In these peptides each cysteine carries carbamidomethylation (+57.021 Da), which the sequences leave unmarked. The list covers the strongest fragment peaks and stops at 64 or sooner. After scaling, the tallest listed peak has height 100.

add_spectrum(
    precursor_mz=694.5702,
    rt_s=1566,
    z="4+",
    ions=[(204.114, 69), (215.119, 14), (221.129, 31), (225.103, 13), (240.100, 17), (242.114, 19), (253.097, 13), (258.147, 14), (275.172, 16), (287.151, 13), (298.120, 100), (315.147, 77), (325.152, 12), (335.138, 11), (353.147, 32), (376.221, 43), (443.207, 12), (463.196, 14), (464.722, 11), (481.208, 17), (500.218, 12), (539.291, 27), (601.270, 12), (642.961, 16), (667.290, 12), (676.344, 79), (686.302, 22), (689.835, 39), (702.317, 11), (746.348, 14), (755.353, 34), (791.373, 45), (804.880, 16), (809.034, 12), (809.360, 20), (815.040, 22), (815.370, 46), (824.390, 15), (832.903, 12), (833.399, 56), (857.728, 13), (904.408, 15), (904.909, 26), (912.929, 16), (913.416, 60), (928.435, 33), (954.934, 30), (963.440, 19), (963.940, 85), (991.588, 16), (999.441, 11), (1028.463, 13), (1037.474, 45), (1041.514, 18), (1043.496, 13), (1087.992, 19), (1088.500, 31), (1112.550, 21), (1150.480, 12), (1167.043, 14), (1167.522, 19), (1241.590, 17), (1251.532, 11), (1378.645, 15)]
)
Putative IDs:
- WQQGTTFTCGVMHEALHN[Deamidated]HYTQK (0.99)
Elemental formula: C121H175N35O37S2; Monoisotopic mass: 2774.2330 Da; Precursor mass error: +6.7 ppm; Bonds covered: 20 of 22; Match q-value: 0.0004; Protein match: Immunoglobulin gamma 1 heavy chain constant region (IGHC1, Q95M34); Neutral mass: 2774.252 Da; Order taken from the database: W1-Q2, Q22-K23
Fragment assignments: [(253.097, "HN[Deamidated] internal"), (258.147, "y(2)-NH3"), (275.172, "y(2)"), (287.151, "a(2)"), (298.120, "b(2)-NH3"), (315.147, "b(2)"), (376.221, "y(3)"), (443.207, "b(3)"), (464.722, "y(7)²⁺"), (500.218, "b(4)"), (539.291, "y(4)"), (601.270, "b(5)"), (642.961, "y(16)³⁺"), (676.344, "y(5)"), (689.835, "y(11)²⁺"), (702.317, "b(6)"), (746.348, "y(12)-H2O²⁺"), (755.353, "y(12)²⁺"), (791.373, "y(6)"), (804.880, "y(13)²⁺"), (824.390, "y(14)-H2O²⁺"), (833.399, "y(14)²⁺"), (904.408, "y(15)-H2O²⁺"), (904.909, "y(15)-NH3²⁺"), (913.416, "y(15)²⁺"), (928.435, "y(7)"), (954.934, "y(16)-H2O²⁺"), (963.940, "y(16)²⁺"), (1028.463, "y(17)-H2O²⁺"), (1037.474, "y(17)²⁺"), (1041.514, "y(8)"), (1087.992, "y(18)²⁺"), (1088.500, "y(18)²⁺ iso1"), (1112.550, "y(9)"), (1150.480, "b(10)-NH3"), (1167.043, "y(20)²⁺"), (1241.590, "y(10)"), (1378.645, "y(11)")]

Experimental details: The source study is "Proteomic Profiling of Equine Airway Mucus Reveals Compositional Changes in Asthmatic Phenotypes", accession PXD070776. Derived from Equus caballus. Conditions of this sample: material: airway mucus from bronchoalveolar lavage fluid; extract: Alcian Blue precipitated mucus pellet, FASP tryptic digest. Protein digestion was performed with trypsin. Acquisition: HCD on Q Exactive HF.